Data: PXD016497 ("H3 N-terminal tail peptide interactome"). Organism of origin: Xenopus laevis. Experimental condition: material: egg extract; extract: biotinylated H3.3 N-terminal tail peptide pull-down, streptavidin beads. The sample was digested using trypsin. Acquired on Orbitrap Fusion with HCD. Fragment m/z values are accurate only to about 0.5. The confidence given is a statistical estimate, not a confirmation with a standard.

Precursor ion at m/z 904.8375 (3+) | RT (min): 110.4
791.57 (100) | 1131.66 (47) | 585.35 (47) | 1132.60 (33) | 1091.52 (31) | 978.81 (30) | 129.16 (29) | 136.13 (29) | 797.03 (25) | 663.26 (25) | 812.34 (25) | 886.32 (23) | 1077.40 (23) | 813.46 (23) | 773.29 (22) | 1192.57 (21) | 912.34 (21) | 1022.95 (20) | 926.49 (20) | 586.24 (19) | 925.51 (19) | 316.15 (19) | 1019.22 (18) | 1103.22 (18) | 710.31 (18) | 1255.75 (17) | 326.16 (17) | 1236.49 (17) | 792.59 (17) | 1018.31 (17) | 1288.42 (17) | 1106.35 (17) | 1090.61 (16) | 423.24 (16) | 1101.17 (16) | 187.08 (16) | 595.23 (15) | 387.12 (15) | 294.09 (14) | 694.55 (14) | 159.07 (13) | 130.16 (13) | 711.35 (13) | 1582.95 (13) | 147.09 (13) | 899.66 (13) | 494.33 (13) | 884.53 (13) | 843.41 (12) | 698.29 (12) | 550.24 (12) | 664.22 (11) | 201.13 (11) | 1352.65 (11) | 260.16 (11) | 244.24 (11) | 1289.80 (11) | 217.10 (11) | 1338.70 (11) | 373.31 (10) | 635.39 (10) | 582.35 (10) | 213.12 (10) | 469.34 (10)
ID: ADEAYLIGKGLPPVQAYLN(deam)IPDIIK
Estimated confidence: 85%
Other candidates: ADEAYLIGKGLPPVQ(deam)AYLNIPDIIK [15%]
The fragments leave the site open.
Molecular formula: C127H202N28O37
Theoretical neutral mass: 2711.4786 Da
Error: +4.5 ppm
Share of listed intensity explained: 44%
Backbone bonds with an ion: 15 of 24
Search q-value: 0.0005
Protein match: Pyruvate carboxylase (LOC108715122, A0A1L8GCZ4)
Stretches of unproven order: A1-D2, I7-L11, V14-A16, P21-D22
Peak identities, assuming the first: 129.16 -> y1-H2O, 136.13 -> Imm-Y, 147.09 -> y1, 159.07 -> a2, 187.08 -> b2, 260.16 -> y2, 316.15 -> b3, 373.31 -> y3, 387.12 -> b4, 550.24 -> b5, 585.35 -> y5, 586.24 -> y5 13C, 663.26 -> b6, 664.22 -> b6 13C, 694.55 -> y12++, 698.29 -> y6, 791.57 -> y14++, 812.34 -> b16++, 813.46 -> y7, 926.49 -> y8, 1131.66 -> b11, 1132.60 -> b11 13C